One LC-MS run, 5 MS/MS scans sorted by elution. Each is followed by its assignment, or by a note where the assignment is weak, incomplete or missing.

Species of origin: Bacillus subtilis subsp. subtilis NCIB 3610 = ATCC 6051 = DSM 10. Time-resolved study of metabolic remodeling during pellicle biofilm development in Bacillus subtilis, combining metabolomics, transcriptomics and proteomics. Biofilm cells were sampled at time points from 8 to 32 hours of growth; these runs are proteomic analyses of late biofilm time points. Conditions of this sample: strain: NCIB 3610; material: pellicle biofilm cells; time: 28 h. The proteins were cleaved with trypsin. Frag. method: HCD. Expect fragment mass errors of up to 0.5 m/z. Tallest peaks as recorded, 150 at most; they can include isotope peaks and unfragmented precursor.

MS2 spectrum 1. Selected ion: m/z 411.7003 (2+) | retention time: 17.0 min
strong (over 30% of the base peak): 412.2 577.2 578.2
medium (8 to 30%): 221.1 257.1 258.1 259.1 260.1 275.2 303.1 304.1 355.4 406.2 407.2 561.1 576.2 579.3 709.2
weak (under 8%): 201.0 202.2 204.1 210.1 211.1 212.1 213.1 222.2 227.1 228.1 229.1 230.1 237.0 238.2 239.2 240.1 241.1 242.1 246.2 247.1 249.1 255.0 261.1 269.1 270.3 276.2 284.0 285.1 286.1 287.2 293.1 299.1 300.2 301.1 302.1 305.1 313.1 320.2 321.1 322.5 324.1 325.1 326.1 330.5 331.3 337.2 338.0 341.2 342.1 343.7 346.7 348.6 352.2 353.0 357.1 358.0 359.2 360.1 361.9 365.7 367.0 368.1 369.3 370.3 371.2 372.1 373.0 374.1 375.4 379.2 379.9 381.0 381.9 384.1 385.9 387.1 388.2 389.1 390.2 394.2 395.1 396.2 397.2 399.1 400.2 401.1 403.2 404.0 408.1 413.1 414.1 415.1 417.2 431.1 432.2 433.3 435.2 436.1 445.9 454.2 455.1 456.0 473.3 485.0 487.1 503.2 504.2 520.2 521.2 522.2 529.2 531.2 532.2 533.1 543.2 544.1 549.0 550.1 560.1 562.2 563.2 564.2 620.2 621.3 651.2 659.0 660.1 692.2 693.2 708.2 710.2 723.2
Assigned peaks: -
ID: none found

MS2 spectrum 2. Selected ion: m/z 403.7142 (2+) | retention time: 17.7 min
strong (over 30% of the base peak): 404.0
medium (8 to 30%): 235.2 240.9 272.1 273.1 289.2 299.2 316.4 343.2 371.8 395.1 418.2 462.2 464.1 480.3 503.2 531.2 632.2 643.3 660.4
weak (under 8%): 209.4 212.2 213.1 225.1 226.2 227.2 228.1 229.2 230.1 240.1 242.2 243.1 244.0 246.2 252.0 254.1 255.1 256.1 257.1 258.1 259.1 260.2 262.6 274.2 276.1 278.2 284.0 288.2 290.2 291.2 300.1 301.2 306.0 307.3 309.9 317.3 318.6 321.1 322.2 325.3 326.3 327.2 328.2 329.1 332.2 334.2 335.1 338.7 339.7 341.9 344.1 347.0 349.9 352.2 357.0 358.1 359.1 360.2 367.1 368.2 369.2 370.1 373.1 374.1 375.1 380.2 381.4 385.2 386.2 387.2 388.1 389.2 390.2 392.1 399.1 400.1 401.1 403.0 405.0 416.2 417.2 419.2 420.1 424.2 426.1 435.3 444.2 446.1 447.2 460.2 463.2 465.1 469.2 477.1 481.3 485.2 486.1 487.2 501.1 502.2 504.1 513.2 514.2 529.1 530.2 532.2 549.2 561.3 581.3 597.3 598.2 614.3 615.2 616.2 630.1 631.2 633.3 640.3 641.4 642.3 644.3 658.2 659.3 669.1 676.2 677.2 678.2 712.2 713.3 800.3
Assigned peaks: -
ID: unassigned

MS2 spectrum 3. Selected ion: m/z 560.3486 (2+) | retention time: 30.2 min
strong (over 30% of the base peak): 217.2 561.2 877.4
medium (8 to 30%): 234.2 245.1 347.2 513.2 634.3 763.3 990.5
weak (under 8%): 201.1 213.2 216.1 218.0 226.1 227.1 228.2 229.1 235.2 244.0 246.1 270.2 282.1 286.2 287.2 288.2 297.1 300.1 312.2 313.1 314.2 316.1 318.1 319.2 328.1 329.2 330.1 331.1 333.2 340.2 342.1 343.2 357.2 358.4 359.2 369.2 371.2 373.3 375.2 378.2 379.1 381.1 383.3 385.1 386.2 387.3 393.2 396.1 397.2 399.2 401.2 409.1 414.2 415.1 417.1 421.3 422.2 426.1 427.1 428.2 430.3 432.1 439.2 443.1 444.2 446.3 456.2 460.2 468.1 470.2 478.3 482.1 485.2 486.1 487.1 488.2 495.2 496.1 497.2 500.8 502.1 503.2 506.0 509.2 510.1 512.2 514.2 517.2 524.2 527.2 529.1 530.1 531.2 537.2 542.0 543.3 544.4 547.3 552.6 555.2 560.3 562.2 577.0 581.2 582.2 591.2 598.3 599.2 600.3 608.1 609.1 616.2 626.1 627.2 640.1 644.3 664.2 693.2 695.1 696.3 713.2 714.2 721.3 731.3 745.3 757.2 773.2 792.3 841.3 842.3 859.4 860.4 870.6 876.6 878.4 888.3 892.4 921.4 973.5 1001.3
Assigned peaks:
763.3,y6
244.0,b2
357.2,b3
513.2,b4
860.4,b7
859.4,y7-NH3
226.1,b2-H2O
495.2,b4-H2O
216.1,a2
358.4,b3 13C
514.2,b4 13C
ID: DKLRYAILK, probability 75% or other, probability 25%

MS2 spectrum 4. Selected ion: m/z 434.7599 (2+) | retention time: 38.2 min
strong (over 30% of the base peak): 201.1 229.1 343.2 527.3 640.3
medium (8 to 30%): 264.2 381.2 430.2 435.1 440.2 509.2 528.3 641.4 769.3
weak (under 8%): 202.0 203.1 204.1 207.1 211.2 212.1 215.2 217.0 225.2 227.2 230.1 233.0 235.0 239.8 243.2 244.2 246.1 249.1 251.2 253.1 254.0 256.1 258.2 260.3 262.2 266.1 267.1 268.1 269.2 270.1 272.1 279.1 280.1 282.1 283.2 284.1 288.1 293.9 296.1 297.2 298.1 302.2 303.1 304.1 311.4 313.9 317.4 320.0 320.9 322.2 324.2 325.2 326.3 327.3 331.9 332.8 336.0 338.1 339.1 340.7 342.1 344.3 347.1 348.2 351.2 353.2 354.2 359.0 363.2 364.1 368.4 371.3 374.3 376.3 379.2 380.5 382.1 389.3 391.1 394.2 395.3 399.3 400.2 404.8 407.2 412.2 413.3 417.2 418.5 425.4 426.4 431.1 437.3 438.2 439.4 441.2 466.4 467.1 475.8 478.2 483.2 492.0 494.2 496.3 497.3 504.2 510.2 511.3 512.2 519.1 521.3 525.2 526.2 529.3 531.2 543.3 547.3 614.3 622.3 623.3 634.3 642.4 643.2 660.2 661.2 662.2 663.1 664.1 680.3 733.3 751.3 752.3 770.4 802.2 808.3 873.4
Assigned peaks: -
ID: none found

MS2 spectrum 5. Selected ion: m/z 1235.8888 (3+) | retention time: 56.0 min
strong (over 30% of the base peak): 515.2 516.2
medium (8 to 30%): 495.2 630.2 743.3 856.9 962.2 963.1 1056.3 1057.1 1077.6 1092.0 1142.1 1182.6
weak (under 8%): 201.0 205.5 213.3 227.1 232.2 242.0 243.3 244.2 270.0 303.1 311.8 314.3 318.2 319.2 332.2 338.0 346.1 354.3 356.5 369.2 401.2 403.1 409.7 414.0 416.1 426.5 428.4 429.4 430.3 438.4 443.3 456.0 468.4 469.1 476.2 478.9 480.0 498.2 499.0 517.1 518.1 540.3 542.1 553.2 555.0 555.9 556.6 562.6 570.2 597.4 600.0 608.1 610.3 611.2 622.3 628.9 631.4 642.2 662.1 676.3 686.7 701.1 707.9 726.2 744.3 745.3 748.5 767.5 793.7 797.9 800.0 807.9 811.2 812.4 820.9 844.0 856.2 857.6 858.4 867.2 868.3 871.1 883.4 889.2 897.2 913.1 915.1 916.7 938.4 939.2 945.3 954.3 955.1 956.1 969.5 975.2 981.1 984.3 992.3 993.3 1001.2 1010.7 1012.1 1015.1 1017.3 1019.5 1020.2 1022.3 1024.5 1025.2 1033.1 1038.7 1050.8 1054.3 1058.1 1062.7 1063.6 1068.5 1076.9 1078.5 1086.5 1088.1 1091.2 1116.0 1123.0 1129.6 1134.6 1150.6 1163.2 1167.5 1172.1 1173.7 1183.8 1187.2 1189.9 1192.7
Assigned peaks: -
ID: no reliable match